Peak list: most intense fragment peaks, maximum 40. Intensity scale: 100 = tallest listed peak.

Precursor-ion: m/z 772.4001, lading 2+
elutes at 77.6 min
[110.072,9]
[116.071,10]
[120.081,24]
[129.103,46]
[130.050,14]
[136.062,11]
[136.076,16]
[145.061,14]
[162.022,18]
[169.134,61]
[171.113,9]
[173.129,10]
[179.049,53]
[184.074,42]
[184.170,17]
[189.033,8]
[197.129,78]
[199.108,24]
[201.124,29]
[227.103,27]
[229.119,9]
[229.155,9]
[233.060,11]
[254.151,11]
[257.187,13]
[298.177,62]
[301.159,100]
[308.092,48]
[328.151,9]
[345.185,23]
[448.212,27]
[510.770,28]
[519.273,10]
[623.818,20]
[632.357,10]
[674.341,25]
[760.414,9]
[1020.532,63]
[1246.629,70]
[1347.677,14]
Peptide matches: {"PVTPEPYQLCAVAR": "fairly confident, 90%"}
Elemental formula: C69H110N18O20S; Monoisotopic mass: 1542.7864 Da; Precursor error: -0.5 ppm; Explained intensity: 53%; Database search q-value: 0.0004; Species: Mus musculus
What each peak is:
m/z 136.076: Imm-Y
m/z 169.134: a2
m/z 171.113: internal AV
m/z 173.129: internal VT-CO
m/z 197.129: b2
m/z 199.108: internal TP
m/z 201.124: internal VT
m/z 227.103: internal PE
m/z 298.177: b3
m/z 328.151: internal TPE
m/z 510.770: y9^2+
m/z 519.273: y5
m/z 623.818: y11^2+
m/z 632.357: y6
m/z 674.341: y12^2+
m/z 760.414: y7
m/z 1020.532: y9
m/z 1246.629: y11
m/z 1347.677: y12

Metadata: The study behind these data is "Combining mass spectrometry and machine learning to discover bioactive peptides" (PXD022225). The material is from Mus musculus. Note that the peptides were measured with no protease digestion. These are HCD spectra.